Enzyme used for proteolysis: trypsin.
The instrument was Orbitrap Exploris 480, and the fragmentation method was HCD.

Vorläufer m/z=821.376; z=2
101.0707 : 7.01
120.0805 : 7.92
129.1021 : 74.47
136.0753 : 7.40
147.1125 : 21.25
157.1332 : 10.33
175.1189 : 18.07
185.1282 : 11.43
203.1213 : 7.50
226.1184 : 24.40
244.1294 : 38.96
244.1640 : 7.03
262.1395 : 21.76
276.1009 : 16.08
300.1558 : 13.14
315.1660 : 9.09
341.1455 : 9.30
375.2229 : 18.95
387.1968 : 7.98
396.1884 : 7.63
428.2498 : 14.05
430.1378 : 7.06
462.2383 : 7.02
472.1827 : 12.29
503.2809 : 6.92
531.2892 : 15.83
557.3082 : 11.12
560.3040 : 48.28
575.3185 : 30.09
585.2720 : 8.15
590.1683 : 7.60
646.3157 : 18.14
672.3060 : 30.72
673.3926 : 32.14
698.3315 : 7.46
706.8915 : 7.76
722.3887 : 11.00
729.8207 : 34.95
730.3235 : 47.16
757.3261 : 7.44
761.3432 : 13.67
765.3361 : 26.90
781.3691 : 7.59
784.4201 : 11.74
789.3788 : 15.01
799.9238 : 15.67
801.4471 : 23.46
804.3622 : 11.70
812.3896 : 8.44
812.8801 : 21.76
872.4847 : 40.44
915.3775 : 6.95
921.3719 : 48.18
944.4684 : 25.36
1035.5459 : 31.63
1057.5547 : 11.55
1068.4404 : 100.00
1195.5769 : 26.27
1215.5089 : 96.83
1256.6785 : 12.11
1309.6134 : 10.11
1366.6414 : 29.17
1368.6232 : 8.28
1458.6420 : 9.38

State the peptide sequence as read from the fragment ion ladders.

The precursor, m/z 821.376 with charge state 2+, has neutral mass 1640.737 Da.

y series, read from the C-terminus, starting from water plus a proton (19.018):
y1 147.1125: +128.0947 = K
y2 262.1395: +115.0270 = D
y3 375.2229: +113.0834 = L/I
y4 503.2809: +128.0580 = Q
y5 560.3040: +57.0231 = G
y6 673.3926: +113.0886 = L/I
y7 801.4471: +128.0545 = Q
y8 872.4847: +71.0376 = A
y9 1035.5459: +163.0612 = Y
y10 1195.5769: +160.0310 = C(+57.02)
y11 1309.6134: +114.0365 = N
y12 1366.6414: +57.0280 = G
What remains between the final y ion and the whole peptide (MH+)? 275.10 = a gap that fits M(+15.99) + Q (order open)

From these steps alone: {275.10}GNC(+57.02)YAQLGQLDK. Each L may be isoleucine.

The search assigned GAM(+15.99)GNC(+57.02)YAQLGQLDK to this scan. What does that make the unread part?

275.10 = GAM(+15.99) (calculated 275.094)
Peptide mass: 1640.729 Da (calculated).

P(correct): 90%
Ions assigned:
101.0707,a2
129.1021,y1-H2O
136.0753,immonium Y
147.1125,y1
244.1294,y2-H2O
262.1395,y2
276.1009,b3
375.2229,y3
430.1378,b5-NH3
503.2809,y4
560.3040,y5
590.1683,b6-NH3
673.3926,y6
784.4201,y7-NH3
801.4471,y7
872.4847,y8
1035.5459,y9
1195.5769,y10
1309.6134,y11
1366.6414,y12